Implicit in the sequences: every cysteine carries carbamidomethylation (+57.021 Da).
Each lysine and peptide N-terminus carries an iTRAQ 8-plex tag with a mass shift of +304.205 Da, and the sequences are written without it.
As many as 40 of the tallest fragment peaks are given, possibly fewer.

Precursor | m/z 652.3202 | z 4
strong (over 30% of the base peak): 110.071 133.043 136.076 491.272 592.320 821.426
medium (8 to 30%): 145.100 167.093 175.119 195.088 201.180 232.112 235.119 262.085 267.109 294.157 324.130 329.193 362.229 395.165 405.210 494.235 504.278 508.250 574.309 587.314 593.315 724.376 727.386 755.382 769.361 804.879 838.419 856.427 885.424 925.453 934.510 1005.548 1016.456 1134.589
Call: GETYTCVVGHEALPHM[Oxidation]VTER
Posterior probability: 99%
Elemental formula: C104[13C]7H176N31[15N]O36S2; Error: -2.1 ppm; Explained intensity: 76%; Bonds covered: 12 of 19; Observed mass: 2605.252 Da; Residues whose order the peaks leave open: V7-E11, P14-M16, T18-E19
Ion assignments:
110.07: imm H
133.04: imm C(cam)
136.08: imm Y
167.09: internal-GH-CO
175.12: y1
195.09: internal-GH
235.12: internal-PH
262.09: internal-TC
324.13: internal-GHE
362.23: b1
395.17: internal-GHEA
405.21: y3
491.27: b2
504.28: y4
574.31: b3-H2O
587.31: y5-CH4SO
592.32: b3
727.39: a4
755.38: b4
769.36: b11++
804.88: b12++
838.42: b5-H2O
856.43: b5
885.42: y7
934.51: y8-CH4SO
1016.46: b6
1134.59: y10-CH4SO

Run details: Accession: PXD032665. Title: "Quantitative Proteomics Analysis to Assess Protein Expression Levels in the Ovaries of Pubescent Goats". Taxonomy: Capra hircus. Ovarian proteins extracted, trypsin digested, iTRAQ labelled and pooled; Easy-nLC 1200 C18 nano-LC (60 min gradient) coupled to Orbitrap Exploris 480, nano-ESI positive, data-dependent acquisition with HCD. Sample conditions: strain: Anhui white goat; material: ovary; itraq mix: prepubertal and pubertal ovaries. The enzyme used for digestion was trypsin.